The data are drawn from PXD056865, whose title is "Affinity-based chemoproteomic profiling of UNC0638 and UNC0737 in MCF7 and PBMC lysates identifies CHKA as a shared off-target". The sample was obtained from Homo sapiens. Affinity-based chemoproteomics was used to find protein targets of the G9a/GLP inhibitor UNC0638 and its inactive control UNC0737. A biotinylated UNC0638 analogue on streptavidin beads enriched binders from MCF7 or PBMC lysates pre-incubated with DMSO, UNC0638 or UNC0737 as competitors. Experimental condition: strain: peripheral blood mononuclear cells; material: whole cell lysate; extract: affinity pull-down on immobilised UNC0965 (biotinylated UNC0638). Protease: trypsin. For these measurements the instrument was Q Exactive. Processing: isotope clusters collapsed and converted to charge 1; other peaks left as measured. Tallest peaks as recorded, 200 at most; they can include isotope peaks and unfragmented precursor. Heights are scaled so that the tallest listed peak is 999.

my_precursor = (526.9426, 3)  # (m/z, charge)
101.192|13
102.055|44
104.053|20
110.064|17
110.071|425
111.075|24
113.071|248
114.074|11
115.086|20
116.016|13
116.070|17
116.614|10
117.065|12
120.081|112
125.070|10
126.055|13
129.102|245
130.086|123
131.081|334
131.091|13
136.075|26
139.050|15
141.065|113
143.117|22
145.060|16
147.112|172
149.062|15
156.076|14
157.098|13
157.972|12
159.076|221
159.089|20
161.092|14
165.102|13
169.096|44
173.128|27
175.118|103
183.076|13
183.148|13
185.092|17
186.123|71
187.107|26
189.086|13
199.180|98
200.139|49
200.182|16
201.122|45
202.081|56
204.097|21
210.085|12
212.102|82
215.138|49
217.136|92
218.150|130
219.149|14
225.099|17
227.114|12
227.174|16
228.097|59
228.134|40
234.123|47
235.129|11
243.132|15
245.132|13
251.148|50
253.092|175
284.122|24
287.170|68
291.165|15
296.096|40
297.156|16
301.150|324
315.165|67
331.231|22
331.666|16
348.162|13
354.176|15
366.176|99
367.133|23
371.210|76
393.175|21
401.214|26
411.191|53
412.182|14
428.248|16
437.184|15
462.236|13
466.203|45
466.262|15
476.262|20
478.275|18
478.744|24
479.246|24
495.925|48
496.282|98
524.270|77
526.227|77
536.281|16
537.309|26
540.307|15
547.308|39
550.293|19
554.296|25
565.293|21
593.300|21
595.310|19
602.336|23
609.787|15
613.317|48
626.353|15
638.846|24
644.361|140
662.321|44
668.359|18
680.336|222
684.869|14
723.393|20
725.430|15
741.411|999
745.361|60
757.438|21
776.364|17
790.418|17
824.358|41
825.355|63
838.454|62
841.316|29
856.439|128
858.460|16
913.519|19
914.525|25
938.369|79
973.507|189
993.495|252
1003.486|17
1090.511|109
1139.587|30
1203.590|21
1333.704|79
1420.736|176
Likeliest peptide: GTSGGLLHDPPSEIAK [near certain, 99%]
Mods: none
Elemental formula: C68H111N19O24
Theoretical neutral mass: 1577.8049 Da
Precursor mass error: +0.7 ppm
Explained intensity: 57%
Bonds covered: 11 of 15
Protein match: Divergent protein kinase domain 2A (DIPK2A, Q8NDZ4)
Protein positions: 376-391
Species: Homo sapiens
Observed mass: 1577.806 Da
Order not shown by the fragments: G1-T2, G5-L7, S12-E13
Fragment matches:
imm E 102.055
imm H 110.071
imm H 13C 111.075
internal-SG-CO 117.065
y1-H2O 129.102
y1-NH3 130.086
a2 131.081
y1-NH3 13C 131.091
b2-H2O 141.065
internal-SG 145.060
y1 147.112
internal-PS-CO 157.098
b2 159.076
internal-TS-CO 161.092
internal-PS 185.092
internal-TS 189.086
internal-LL-CO 199.180
y2-H2O 200.139
internal-LL-CO 13C 200.182
y2-NH3 201.122
internal-SGG 202.081
internal-EI-CO 215.138
y2 218.150
internal-HD-CO 225.099
internal-LL 227.174
b3-H2O 228.097
internal-GGL 228.134
internal-EI 243.132
internal-LH 251.148
internal-HD 253.092
internal-SGGL 315.165
y3 331.231
internal-LHD 366.176
y7++ 371.210
internal-PPSEI 524.270
y5 547.308
internal-PPSEIA 595.310
y6-H2O 626.353
y12++ 638.846
y6 644.361
y7-H2O 723.393
y7 741.411
y8 856.439
y9 993.495
y13 1333.704
y14 1420.736